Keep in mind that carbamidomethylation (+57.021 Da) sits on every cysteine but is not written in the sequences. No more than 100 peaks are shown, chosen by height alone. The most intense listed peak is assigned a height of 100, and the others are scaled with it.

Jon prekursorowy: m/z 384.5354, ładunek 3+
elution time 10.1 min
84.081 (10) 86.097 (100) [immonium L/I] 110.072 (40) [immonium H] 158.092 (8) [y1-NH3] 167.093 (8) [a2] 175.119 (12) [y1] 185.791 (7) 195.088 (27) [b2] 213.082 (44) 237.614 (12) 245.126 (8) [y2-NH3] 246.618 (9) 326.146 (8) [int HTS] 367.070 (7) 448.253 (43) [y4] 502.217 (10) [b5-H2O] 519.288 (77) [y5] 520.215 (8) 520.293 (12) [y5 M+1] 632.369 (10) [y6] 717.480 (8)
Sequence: GHTSHIASVSR (prob. 0.99)
Mods: none
Cleavages seen: 5 of 10
Taxon: Dreissena polymorpha
Observed mass: 1150.584 Da
Order not shown by the fragments: G1-H2, T3-H5, S8-S10

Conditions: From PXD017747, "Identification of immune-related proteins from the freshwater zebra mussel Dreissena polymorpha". Organism: Dreissena polymorpha. Cleavage enzyme: trypsin. Instrument: Q Exactive HF.